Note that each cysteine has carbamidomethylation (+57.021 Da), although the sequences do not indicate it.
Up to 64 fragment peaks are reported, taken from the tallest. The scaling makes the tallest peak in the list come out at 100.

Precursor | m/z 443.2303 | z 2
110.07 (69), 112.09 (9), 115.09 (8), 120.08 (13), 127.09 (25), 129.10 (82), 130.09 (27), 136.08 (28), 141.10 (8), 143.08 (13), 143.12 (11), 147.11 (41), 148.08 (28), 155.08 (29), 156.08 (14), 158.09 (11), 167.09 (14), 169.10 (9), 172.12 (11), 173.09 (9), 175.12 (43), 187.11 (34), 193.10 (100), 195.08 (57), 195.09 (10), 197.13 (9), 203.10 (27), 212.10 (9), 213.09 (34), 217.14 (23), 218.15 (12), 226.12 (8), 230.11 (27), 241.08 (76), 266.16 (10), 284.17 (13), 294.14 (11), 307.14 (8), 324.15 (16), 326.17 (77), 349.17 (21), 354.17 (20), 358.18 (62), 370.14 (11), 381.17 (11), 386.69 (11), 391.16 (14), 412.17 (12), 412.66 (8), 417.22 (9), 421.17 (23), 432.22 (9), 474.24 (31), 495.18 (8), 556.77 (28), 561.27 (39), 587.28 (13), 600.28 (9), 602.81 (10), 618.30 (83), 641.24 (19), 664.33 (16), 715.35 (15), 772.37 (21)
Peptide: LGPGSGGGGAR [high]
PTMs: none | Molecular formula: C35H60N14O13 | Calculated monoisotopic mass: 884.4464 Da | Error: -0.4 ppm | Backbone bonds with an ion: 7 of 10 | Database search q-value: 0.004 | Protein: Transmembrane protein 11, mitochondrial (TMEM11, A5D7N3) | Protein's organism: Bos taurus | Precursor neutral mass: 884.446 Da | Residues whose order the peaks leave open: G7-A10
What each peak is: 112.09 is imm(R-NH3), 143.12 is a2, 158.09 is y1-NH3, 175.12 is y1, 212.10 is int GPG, 349.17 is y9-H2O^2+, 358.18 is y9^2+, 386.69 is y10^2+, 417.22 is y5, 474.24 is y6, 561.27 is y7, 600.28 is y8-H2O, 618.30 is y8, 715.35 is y9, 772.37 is y10

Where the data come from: Organism(s): Bos taurus. Protein digestion was performed with trypsin. The spectra come from Orbitrap Exploris 480, and fragmentation was by HCD.